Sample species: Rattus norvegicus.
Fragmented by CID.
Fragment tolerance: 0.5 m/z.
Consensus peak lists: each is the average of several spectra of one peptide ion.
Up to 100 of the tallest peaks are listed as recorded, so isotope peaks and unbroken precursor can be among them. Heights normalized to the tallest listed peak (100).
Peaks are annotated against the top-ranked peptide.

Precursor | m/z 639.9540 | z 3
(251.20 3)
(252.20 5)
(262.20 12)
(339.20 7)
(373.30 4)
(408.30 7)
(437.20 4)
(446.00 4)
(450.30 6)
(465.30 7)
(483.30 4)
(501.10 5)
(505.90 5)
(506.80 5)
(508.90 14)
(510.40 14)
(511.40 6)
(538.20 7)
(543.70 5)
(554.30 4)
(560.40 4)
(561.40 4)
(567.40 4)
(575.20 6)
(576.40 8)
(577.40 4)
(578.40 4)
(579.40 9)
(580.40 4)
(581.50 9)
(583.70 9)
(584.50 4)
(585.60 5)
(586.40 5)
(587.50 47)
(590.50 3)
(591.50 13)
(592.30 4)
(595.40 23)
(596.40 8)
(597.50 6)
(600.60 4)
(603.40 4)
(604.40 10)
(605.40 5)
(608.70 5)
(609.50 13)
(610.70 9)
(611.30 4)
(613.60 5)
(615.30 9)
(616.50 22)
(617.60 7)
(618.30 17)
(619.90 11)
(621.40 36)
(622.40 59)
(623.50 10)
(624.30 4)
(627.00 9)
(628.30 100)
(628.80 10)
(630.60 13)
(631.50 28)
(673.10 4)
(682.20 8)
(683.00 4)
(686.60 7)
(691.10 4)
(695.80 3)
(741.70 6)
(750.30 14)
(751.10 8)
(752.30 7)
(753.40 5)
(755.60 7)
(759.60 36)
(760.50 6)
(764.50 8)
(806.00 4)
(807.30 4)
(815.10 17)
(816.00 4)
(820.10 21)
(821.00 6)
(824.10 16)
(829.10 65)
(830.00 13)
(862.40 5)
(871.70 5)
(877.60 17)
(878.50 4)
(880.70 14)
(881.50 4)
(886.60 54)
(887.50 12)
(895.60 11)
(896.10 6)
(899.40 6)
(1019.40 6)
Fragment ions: 829.10 -> b14 2+, 886.60 -> b15 2+, 587.50 -> y14 3+, 759.60 -> y12 2+, 616.50 -> y15 3+, 820.10 -> b14-H2O 2+, 877.60 -> b15-H2O 2+, 824.10 -> y13 2+, 880.70 -> y14 2+, 591.50 -> b15 3+, 262.20 -> y2, 615.30 -> y5, 627.00 -> y10 2+, 583.70 -> b10 2+ or y9 2+, 764.50 -> b13 2+, 538.20 -> b5, 899.40 -> y7, 1019.40 -> b9
Sequences that fit:
#1 ASLEHQSHEFHSHEDK (confident)
Intensity explained: 33%
Residues the ladder does not order: S7-E9, F10-H11, S12-H13